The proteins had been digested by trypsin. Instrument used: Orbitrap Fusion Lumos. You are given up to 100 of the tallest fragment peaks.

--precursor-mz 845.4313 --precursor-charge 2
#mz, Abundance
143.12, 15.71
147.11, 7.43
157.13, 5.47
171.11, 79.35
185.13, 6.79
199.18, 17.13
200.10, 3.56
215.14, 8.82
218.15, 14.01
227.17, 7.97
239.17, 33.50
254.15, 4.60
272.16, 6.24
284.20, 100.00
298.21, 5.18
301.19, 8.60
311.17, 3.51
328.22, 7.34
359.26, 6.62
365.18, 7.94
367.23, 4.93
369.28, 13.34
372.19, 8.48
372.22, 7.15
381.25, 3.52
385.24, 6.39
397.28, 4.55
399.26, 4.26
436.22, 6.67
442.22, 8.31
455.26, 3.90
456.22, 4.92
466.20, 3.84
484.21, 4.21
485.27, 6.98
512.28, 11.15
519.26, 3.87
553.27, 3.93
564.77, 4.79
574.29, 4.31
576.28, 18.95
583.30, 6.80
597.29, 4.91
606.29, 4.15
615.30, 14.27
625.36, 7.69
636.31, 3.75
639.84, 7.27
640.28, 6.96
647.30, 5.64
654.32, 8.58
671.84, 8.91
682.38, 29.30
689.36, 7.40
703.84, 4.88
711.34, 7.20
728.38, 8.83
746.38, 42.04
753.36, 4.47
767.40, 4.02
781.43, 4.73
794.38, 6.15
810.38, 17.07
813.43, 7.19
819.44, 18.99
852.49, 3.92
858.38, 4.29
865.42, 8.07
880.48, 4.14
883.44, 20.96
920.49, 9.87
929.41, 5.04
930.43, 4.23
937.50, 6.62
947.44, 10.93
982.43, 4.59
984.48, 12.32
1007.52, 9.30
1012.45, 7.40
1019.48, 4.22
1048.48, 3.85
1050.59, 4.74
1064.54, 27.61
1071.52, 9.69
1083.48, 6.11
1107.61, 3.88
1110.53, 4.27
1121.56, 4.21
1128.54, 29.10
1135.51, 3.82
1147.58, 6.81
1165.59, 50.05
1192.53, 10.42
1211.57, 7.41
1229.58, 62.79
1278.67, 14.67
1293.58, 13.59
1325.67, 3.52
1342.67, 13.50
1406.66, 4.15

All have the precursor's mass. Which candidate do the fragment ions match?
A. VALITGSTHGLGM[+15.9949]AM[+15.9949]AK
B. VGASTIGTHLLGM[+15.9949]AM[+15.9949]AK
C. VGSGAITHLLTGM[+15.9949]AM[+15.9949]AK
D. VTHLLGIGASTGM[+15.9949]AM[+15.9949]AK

Answer: A
In terms of matched b and y ions, the counts are 23 for A, 11 for B, 11 for C and 8 for D.

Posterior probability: 0.99
Fragment ions: {"147.11": "y1", "218.15": "y2", "365.18": "y3", "436.22": "y4", "640.28": "y6", "753.36": "y7", "810.38": "y8", "947.44": "y9", "1048.48": "y10", "1135.51": "y11", "1192.53": "y12", "1293.58": "y13", "647.30": "y13^2", "1406.66": "y14", "703.84": "y14^2", "171.11": "b2", "284.20": "b3", "397.28": "b4", "880.48": "b9", "937.50": "b10", "1050.59": "b11", "1107.61": "b12", "1325.67": "b14", "301.19": "y3-CH4SO", "372.22": "y4-CH4SO", "519.26": "y5-CH4SO", "576.28": "y6-CH4SO", "689.36": "y7-CH4SO", "746.38": "y8-CH4SO", "883.44": "y9-CH4SO", "984.48": "y10-CH4SO", "1071.52": "y11-CH4SO", "1128.54": "y12-CH4SO", "1229.58": "y13-CH4SO", "615.30": "y13-CH4SO^2", "1342.67": "y14-CH4SO", "671.84": "y14-CH4SO^2", "143.12": "a2", "369.28": "a4", "852.49": "a9", "813.43": "precursor-CH4SO^2", "254.15": "internal ITG-H2O", "272.16": "internal ITG", "298.21": "internal ALI", "328.22": "internal LIT", "385.24": "internal LITG", "399.26": "internal ALIT"}